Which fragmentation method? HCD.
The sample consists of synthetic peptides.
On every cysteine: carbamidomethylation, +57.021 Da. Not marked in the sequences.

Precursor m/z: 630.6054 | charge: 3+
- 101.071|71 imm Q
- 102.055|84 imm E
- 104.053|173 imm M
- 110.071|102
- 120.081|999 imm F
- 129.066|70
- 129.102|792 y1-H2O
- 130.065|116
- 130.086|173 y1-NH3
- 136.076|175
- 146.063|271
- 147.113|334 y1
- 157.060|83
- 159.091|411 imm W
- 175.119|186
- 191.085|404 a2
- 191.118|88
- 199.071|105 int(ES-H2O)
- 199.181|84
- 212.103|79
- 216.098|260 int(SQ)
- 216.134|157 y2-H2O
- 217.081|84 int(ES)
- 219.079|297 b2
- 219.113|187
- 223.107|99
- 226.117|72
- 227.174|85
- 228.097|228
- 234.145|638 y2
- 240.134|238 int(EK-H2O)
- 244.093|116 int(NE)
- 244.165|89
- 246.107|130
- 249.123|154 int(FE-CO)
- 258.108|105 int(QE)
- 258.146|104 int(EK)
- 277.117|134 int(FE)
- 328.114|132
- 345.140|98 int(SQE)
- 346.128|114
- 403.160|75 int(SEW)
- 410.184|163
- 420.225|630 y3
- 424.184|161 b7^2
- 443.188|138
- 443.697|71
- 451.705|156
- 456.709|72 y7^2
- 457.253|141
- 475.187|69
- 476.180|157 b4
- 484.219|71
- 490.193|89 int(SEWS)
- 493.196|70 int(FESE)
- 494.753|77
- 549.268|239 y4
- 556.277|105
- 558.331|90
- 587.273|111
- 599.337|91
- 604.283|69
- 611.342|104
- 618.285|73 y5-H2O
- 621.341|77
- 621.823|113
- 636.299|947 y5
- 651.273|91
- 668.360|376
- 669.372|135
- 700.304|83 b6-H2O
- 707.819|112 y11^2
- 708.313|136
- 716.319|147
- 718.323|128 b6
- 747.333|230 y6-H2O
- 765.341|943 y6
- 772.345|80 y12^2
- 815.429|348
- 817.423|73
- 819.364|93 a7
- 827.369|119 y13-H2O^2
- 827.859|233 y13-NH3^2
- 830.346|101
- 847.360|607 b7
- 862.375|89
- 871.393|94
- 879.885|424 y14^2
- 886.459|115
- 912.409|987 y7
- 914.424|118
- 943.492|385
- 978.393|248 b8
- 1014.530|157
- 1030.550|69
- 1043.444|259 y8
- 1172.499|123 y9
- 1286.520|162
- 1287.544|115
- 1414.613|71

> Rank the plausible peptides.
MSQEKNEMFESEWSK
Match probability: 99%
Could also be: none close

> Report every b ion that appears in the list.
b2, b4, b6, b7 and b8.